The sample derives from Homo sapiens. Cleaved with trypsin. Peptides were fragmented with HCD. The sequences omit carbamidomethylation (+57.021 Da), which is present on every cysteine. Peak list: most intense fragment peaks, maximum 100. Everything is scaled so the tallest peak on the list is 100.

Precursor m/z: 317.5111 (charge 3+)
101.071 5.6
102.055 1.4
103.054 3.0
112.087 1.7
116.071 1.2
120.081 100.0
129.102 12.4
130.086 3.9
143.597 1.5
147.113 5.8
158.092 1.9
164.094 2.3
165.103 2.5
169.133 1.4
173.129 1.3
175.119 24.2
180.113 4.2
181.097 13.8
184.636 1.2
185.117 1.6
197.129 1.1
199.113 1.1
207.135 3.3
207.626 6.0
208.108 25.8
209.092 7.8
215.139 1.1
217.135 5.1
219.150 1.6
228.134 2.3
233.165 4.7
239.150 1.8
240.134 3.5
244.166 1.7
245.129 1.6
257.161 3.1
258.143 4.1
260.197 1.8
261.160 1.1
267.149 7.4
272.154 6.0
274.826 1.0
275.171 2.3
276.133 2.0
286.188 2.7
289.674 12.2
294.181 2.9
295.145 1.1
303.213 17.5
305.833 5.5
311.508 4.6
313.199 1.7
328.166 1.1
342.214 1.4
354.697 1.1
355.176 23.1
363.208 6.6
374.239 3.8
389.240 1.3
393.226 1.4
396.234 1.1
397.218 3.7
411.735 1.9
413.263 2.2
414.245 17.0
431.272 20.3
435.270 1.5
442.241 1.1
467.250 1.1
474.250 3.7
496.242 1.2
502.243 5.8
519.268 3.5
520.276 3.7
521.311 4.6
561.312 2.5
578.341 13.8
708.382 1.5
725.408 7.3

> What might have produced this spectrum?
QPFFQKR (high)

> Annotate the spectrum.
{"101.071": "a(1)", "112.087": "immonium R-NH3", "120.081": "immonium F", "143.597": "y(2)-NH3(2+)", "158.092": "y(1)-NH3", "175.119": "y(1)", "207.626": "y(3)-NH3(2+)", "208.108": "b(2)-H2O", "209.092": "b(2)-NH3", "217.135": "int. PF-CO", "245.129": "int. PF", "257.161": "int. QK", "267.149": "int. FF-CO", "274.826": "y(6)(3+)", "276.133": "int. FQ", "286.188": "y(2)-NH3", "289.674": "y(4)(2+)", "295.145": "int. FF", "303.213": "y(2)", "311.508": "precursor-H2O(3+)", "354.697": "y(5)-NH3(2+)", "355.176": "b(3)-H2O", "363.208": "y(5)(2+)", "411.735": "y(6)(2+)", "413.263": "y(3)-H2O", "414.245": "y(3)-NH3", "431.272": "y(3)", "502.243": "b(4)-H2O", "561.312": "y(4)-NH3", "578.341": "y(4)", "708.382": "y(5)-NH3", "725.408": "y(5)"}